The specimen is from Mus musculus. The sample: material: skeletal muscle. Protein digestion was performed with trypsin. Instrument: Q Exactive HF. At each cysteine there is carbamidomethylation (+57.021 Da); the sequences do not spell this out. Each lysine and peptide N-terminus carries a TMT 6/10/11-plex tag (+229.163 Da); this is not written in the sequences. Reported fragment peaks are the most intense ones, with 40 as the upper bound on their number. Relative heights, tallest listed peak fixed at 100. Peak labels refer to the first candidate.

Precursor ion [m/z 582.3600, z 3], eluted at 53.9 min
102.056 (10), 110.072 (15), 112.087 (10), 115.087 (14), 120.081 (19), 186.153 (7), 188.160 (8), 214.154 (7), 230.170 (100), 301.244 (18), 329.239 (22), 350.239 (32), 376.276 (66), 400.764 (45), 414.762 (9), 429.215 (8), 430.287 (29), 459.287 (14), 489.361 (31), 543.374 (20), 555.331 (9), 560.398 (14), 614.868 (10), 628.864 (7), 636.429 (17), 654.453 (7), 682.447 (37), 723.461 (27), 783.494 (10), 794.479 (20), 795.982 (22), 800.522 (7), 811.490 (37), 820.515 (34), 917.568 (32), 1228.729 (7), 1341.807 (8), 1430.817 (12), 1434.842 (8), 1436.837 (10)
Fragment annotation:
| m/z | ion |
|---|---|
| 102.06 | imm(E) |
| 112.09 | imm(R-NH3) |
| 120.08 | imm(F) |
| 230.17 | tag ion |
| 301.24 | a1 |
| 329.24 | b1 |
| 350.24 | b4(2+) |
| 376.28 | y1 |
| 414.76 | b5(2+) |
| 429.22 | internal PPSF |
| 430.29 | b2 |
| 459.29 | y6(2+) |
| 489.36 | y2 |
| 543.37 | b3 |
| 555.33 | b8(2+) |
| 628.86 | b9(2+) |
| 636.43 | y3 |
| 682.45 | b4-NH3 |
| 723.46 | y4 |
| 811.49 | b5-NH3 |
| 820.52 | y5 |
| 917.57 | y6 |
Candidate: VTLREPPSFIK
Estimated confidence: 0.90
PTMs: only the fixed ones | Calculated mass: 1744.0653 Da | Share of listed intensity explained: 72% | Backbone bonds with an ion: 10 of 10 | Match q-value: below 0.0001 | Neutral mass: 1744.058 Da | Order not shown by the fragments: none